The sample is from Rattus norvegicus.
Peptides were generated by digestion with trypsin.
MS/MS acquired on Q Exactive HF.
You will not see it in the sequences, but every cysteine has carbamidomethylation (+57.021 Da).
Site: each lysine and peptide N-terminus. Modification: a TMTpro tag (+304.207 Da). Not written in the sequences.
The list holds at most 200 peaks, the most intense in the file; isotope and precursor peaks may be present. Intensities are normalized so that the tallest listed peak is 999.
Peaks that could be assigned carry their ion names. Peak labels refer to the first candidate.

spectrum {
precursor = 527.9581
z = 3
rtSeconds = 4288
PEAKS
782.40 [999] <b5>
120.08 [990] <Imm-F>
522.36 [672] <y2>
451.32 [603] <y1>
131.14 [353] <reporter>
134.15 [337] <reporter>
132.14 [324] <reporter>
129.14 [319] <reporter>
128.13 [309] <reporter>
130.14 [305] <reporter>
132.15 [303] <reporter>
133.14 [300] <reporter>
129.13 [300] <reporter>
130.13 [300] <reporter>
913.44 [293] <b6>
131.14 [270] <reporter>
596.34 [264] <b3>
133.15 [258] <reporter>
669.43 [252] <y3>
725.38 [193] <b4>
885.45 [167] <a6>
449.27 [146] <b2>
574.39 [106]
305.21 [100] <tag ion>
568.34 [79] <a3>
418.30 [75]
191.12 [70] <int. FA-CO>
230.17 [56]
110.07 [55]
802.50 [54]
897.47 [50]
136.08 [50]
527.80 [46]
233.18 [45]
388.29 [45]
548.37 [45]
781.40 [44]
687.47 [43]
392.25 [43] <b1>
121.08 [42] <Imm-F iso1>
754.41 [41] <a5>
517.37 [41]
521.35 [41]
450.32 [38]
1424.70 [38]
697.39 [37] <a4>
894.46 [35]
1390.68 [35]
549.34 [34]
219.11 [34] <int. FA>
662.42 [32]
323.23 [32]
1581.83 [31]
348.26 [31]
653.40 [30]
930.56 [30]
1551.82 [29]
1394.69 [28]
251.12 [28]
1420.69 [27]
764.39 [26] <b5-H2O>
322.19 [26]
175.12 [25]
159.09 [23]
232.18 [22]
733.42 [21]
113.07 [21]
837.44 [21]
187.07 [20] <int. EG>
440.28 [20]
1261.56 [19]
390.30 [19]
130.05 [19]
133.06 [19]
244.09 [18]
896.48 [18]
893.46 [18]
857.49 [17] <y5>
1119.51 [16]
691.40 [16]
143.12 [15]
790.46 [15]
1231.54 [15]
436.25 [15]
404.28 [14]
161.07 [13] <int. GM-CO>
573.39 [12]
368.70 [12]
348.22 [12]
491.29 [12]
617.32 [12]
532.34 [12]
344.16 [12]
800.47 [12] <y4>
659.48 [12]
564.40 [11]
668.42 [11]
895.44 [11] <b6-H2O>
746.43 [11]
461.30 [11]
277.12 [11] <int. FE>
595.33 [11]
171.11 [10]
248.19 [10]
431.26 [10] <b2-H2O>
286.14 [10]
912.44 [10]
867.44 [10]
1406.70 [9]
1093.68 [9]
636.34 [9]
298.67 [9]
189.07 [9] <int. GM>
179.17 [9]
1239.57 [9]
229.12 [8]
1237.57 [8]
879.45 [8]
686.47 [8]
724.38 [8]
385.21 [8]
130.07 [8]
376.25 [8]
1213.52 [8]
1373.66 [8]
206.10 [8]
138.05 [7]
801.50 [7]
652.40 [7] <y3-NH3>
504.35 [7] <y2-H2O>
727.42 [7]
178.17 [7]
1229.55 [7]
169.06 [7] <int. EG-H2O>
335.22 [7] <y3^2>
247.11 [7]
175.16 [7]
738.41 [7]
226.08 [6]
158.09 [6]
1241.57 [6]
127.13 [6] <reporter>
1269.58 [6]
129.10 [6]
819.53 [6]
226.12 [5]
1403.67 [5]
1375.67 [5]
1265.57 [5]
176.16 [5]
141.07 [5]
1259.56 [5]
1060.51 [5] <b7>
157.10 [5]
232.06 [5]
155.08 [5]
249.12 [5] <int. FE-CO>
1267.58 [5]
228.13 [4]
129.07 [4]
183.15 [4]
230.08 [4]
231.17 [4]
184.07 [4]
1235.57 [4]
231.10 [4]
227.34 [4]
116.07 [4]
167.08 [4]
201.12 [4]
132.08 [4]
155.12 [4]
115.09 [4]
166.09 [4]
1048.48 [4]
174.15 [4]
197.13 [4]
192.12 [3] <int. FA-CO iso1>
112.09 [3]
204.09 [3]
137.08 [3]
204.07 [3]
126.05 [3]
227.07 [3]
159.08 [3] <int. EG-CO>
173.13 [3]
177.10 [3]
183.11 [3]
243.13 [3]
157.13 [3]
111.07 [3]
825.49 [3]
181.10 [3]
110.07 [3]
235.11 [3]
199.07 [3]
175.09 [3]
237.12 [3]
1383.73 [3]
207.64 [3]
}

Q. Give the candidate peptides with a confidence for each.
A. SGFEGMFAK, probability 0.99
Likely also present: IVGLDQMAK, 3+, precursor 528.32. Ions: b2 517.37 | b3 574.39 | y3 653.40 | b4 687.47 | b5 802.50 | b6 930.56